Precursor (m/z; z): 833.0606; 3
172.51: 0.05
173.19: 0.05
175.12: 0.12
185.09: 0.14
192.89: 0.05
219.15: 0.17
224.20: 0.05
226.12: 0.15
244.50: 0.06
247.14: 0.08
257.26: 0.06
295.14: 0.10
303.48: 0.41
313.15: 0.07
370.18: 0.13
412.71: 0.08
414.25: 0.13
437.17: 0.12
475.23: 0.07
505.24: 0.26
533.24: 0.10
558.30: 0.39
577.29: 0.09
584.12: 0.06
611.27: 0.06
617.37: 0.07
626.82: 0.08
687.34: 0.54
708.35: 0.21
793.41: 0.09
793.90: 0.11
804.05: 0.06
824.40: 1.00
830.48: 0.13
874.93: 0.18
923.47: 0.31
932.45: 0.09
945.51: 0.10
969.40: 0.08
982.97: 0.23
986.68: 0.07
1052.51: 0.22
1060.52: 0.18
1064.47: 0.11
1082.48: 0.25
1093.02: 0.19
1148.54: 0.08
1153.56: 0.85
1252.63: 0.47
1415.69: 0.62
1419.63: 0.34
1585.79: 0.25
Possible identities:
* SPQGYTDYGIYVTEVHEGSPAAR	confident
Molecular formula: C110H161N29O38
Error: +1.7 ppm
Intensity explained: 79%
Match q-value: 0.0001
Source protein: GEO05053p1 (BcDNA:LD06317, Q9W0P4)
Taxon: Drosophila melanogaster
Precursor neutral mass: 2496.160 Da
Fragment ions:
172.51: 0.05 [?]
173.19: 0.05 [?]
175.12: 0.12 [y(1)]
185.09: 0.14 [b(2)]
192.89: 0.05 [?]
219.15: 0.17 [?]
224.20: 0.05 [?]
226.12: 0.15 [internal-PQ]
244.50: 0.06 [?]
247.14: 0.08 [?]
257.26: 0.06 [?]
295.14: 0.10 [b(3)-H2O]
303.48: 0.41 [?]
313.15: 0.07 [b(3)]
370.18: 0.13 [b(4)]
412.71: 0.08 [y(8)++]
414.25: 0.13 [y(4)]
437.17: 0.12 [internal-GYTD]
475.23: 0.07 [?]
505.24: 0.26 [a(5)]
533.24: 0.10 [b(5)]
558.30: 0.39 [y(6)]
577.29: 0.09 [y(11)++]
584.12: 0.06 [?]
611.27: 0.06 [?]
617.37: 0.07 [?]
626.82: 0.08 [y(12)++]
687.34: 0.54 [y(7)]
708.35: 0.21 [y(13)++]
793.41: 0.09 [y(15)++]
793.90: 0.11 [y(15)++ isotope]
804.05: 0.06 [y(22)+++]
824.40: 1.00 [y(8)]
830.48: 0.13 [?]
874.93: 0.18 [y(16)++]
923.47: 0.31 [y(9)]
932.45: 0.09 [y(17)++]
945.51: 0.10 [?]
969.40: 0.08 [b(9)]
982.97: 0.23 [y(18)++]
986.68: 0.07 [?]
1052.51: 0.22 [y(10)]
1060.52: 0.18 [?]
1064.47: 0.11 [b(10)-H2O]
1082.48: 0.25 [b(10)]
1093.02: 0.19 [y(20)++]
1148.54: 0.08 [y(21)-NH3++]
1153.56: 0.85 [y(11)]
1252.63: 0.47 [y(12)]
1415.69: 0.62 [y(13)]
1419.63: 0.34 [?]
1585.79: 0.25 [y(15)]
Further peaks fit a co-eluting peptide: FVDDEDDGGVELTVR (2+), giving b(2) 247.14, y(5) 617.37, y(8) 830.48, y(9) 945.51, y(13) 1419.63

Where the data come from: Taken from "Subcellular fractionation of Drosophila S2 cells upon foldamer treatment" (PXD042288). Source organism: Drosophila melanogaster. Sample details: material: cultured cells; medium: Schneider's Drosophila medium; time: 48 h. Proteins were cut into peptides with trypsin. Fragmentation: HCD; instrument: Q Exactive HF.